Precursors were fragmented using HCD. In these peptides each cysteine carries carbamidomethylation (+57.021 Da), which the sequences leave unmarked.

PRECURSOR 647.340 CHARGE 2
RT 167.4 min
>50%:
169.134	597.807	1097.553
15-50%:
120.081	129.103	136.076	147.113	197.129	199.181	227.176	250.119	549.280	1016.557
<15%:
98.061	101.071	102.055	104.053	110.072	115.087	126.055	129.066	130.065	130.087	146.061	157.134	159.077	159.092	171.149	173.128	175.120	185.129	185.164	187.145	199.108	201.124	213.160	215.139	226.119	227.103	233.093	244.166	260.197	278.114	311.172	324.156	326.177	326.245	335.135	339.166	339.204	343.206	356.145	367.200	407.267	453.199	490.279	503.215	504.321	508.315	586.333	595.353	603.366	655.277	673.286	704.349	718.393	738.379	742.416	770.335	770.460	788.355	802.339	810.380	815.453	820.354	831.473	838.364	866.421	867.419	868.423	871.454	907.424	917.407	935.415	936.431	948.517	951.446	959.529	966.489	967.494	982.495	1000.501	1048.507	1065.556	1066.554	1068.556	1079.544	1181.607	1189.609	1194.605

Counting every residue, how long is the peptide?
11 amino acid residues.

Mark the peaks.
102.055 = E immonium | 120.081 = F immonium | 129.103 = y1-H2O | 130.087 = y1-NH3 | 147.113 = y1 | 169.134 = a2 | 197.129 = b2 | 199.108 = int. PE-CO | 227.103 = int. PE | 260.197 = y2 | 324.156 = int. PPE | 356.145 = int. PEE | 407.267 = y3 | 453.199 = int. PPEE | 503.215 = int. PEEF | 508.315 = y4 | 549.280 = y9^2+ | 597.807 = y10^2+ | 742.416 = y6 | 871.454 = y7 | 982.495 = y8-H2O | 1000.501 = y8 | 1079.544 = y9-H2O | 1097.553 = y9 | 1194.605 = y10

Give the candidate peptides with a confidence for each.
  VPPEEFSTFIK (confidence 0.99)

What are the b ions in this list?
b2.

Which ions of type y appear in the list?
y1, y2, y3, y4, y6, y7, y8, y9 and y10.

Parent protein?
Peptidyl-prolyl cis-trans isomerase FKBP10 (FKBP10, Q96AY3), residues 517 to 527.

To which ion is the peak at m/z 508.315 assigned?
mz=508.315; ion=y4; description=the last 4 residues (TFIK), charge 1+